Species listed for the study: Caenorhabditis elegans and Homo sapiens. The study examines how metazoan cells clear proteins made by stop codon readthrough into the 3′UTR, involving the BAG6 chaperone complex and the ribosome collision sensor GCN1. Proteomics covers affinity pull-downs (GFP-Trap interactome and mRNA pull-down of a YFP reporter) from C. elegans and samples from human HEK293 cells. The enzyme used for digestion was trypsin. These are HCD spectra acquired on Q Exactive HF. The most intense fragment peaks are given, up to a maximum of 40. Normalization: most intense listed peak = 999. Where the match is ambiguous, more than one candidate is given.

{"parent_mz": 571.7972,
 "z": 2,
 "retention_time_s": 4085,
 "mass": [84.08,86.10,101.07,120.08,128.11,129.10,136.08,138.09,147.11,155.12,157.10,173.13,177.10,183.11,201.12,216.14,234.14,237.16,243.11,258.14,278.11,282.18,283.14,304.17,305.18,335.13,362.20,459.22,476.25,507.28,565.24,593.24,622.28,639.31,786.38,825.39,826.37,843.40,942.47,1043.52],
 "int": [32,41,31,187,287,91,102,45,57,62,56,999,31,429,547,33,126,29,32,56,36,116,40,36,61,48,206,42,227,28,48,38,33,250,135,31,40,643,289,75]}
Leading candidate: VTVGFYNGASK - very strong, 99%
Modified residues: none; Chemical formula: C52H79N13O16; Calculated mass: 1141.5768 Da; Error: +2.7 ppm; Share of listed intensity explained: 88%; Bond coverage: 10 of 10; Protein: IgGFc_binding domain-containing protein (dod-19, O61874); Position in protein: 292-302; Measured neutral mass: 1141.580 Da; Residues whose order the peaks leave open: none
Marked peaks: 147.11 is y1 | 234.14 is y2 | 305.18 is y3 | 362.20 is y4 | 476.25 is y5 | 639.31 is y6 | 786.38 is y7 | 843.40 is y8 | 942.47 is y9 | 1043.52 is y10 | 201.12 is b2 | 129.10 is y1-H2O | 216.14 is y2-H2O | 459.22 is y5-NH3 | 622.28 is y6-NH3 | 825.39 is y8-H2O | 826.37 is y8-NH3 | 183.11 is b2-H2O | 282.18 is b3-H2O | 173.13 is a2 | 157.10 is VG internal | 243.11 is NGA internal | 258.14 is TVG internal | 278.11 is YN internal | 304.17 is VGF internal | 335.13 is YNG internal | 84.08 is K-NH3 immonium | 120.08 is F immonium | 136.08 is Y immonium